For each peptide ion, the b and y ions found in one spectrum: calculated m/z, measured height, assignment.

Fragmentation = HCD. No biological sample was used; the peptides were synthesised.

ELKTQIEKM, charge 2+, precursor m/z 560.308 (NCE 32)
970.5568|9.7 (b8)
877.4811|61.7 (y7)
842.4618|24.2 (b7)
749.3862|72.0 (y6)
713.4192|20.4 (b6)
648.3385|17.9 (y5)
600.3351|43.0 (b5)
520.2800|20.8 (y4)
495.7863|18.7 (y8 2+)
485.7820|28.4 (b8 2+)
439.2442|37.1 (y7 2+)
407.1959|34.4 (y3)
371.2289|18.2 (b3)
278.1533|100.0 (y2)
243.1339|15.1 (b2)
150.0583|32.0 (y1)

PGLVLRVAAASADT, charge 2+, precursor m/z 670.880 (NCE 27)
1243.7004|6.4 (y13)
1221.6949|9.7 (b13)
1186.6790|4.5 (y12)
1106.6681|28.4 (b12)
1073.5950|9.1 (y11)
1035.6310|20.8 (b11)
974.5266|14.3 (y10)
948.5989|47.1 (b10)
877.5618|30.9 (b9)
861.4424|6.3 (y9)
806.5247|34.1 (b8)
735.4875|10.8 (b7)
705.3414|1.3 (y8)
636.4191|10.9 (b6)
611.3511|100.0 (b13 2+)
606.2729|3.0 (y7)
553.8376|8.7 (b12 2+)
535.2358|7.4 (y6)
518.3191|35.7 (b11 2+)
480.3181|5.7 (b5)
474.8031|31.5 (b10 2+)
464.1987|8.6 (y5)
439.2845|24.7 (b9 2+)
403.7660|10.6 (b8 2+)
393.1616|14.5 (y4)
368.2474|4.1 (b7 2+)
367.2340|18.1 (b4)
306.1296|5.9 (y3)
268.1656|29.7 (b3)
235.0925|47.5 (y2)
155.0815|19.5 (b2)
120.0655|17.5 (y1)

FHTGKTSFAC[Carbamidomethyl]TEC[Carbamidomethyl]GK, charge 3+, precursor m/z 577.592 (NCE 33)
1160.4711|13.9 (y10)
1059.4233|15.7 (y9)
825.3229|42.1 (y7)
759.3784|9.8 (b7)
723.8212|19.5 (y13 2+)
673.2974|11.6 (y12 2+)
594.2552|29.0 (y5)
569.2609|52.7 (b10 2+)
493.2075|30.9 (y4)
364.1649|52.1 (y3)
285.1346|76.1 (b2)
204.1343|39.7 (y2)
147.1128|100.0 (y1)

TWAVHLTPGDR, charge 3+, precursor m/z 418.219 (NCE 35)
894.4792|4.4 (y8)
795.4108|26.7 (y7)
658.3519|76.8 (y6)
595.2987|9.1 (b5)
576.3015|9.6 (y10 2+)
545.2678|75.0 (y5)
483.2618|17.4 (y9 2+)
447.7432|6.4 (y8 2+)
444.2201|100.0 (y4)
398.2090|94.6 (y7 2+)
359.1714|9.2 (b3)
347.1674|9.7 (y3)
298.1530|5.9 (b5 2+)
288.1343|22.1 (b2)
222.6137|17.5 (y4 2+)
175.1190|71.9 (y1)